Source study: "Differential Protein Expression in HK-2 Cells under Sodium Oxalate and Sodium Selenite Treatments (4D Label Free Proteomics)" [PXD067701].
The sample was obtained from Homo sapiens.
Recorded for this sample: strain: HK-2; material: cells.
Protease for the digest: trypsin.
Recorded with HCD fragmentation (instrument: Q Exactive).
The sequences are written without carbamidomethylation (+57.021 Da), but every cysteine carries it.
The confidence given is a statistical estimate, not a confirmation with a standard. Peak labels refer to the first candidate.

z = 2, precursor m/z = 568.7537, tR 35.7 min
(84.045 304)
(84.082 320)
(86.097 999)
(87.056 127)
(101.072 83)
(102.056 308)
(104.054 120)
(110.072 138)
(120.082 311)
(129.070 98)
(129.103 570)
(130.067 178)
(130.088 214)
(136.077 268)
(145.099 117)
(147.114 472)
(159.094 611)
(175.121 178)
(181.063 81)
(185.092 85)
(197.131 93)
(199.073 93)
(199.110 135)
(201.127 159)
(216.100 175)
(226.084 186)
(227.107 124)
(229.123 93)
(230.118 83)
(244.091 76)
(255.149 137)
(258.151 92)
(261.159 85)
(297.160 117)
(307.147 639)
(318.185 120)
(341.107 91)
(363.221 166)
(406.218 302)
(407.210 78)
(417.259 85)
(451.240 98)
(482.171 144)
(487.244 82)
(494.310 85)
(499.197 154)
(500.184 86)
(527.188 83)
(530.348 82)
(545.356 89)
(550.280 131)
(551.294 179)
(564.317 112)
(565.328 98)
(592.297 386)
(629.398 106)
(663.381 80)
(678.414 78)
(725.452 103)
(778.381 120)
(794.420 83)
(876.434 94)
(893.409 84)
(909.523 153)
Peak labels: 147.114 -> y(1) +K | 307.147 -> y(2) +C | 406.218 -> y(3) +V | 592.297 -> y(4) +W | 778.381 -> y(5) +W | 893.409 -> y(6) +D | 244.091 -> b(2) +EN | 129.103 -> y(1)-H2O | 130.088 -> y(1)-NH3 | 226.084 -> b(2)-H2O | 341.107 -> b(3)-H2O | 527.188 -> b(4)-H2O | 102.056 -> a(1) | 216.100 -> a(2) | 84.045 -> immonium E-H2O | 84.082 -> immonium K-NH3 | 87.056 -> immonium N | 159.094 -> immonium W
Peptide: ENDWWVCK
Conf.: firm, 99%
Alternatives: n/a
Modifications: only the fixed ones
Chemical formula: C51H69N13O15S
Monoisotopic mass: 1135.4757 Da
Precursor mass error: +15.1 ppm
Intensity explained: 44%
Backbone bonds with an ion: 6 of 7
Protein: Actin-related protein 2/3 complex subunit 1B (ARPC1B, O15143)
Position in protein: 128-135
Taxon: Homo sapiens
Precursor neutral mass: 1135.493 Da
Specificity: one end was not made by the enzyme